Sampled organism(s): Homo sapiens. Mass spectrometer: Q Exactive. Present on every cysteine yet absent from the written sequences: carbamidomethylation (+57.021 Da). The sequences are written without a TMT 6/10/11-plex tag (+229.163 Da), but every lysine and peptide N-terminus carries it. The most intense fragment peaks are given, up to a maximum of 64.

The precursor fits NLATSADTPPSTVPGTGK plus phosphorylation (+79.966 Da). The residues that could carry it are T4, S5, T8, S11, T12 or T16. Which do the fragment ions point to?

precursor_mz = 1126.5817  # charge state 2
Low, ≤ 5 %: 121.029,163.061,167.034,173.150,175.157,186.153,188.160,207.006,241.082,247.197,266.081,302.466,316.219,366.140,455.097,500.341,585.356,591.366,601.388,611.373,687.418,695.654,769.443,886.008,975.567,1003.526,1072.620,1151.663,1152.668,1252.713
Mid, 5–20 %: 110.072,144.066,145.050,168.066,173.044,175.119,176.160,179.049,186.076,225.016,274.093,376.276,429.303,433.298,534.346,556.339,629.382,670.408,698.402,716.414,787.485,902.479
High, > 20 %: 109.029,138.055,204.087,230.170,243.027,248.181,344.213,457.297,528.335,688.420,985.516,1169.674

Checked against b5 at 716.414 and b7 at 902.479: T8 fits, no fit for S5. Fits T8, not S11: y8 at 975.567, y9 at 1072.620 and y10 at 1169.674. The fragment evidence, b4 at 629.382, b5 at 716.414 and b7 at 902.479, agrees with T8 but not with T4. Answer: T8 (NLATSADT(+79.97)PPSTVPGTGK).

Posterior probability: 0.99
Fragment assignments: {"230.170": "intact tag", "316.219": "a1", "344.213": "b1", "376.276": "y1", "429.303": "a2", "433.298": "y2", "457.297": "b2", "500.341": "a3", "528.335": "b3", "534.346": "y3", "591.366": "y4", "601.388": "a4", "611.373": "b4-H2O", "629.382": "b4", "670.408": "y5-H2O", "688.420": "y5", "698.402": "b5-H2O", "716.414": "b5", "769.443": "b6-H2O", "787.485": "y6", "902.479": "b7", "975.567": "y8", "985.516": "b8-H3PO4", "1072.620": "y9", "1151.663": "y10-H2O", "1152.668": "y10-H2O isotope", "1169.674": "y10", "1252.713": "y11-H3PO4"}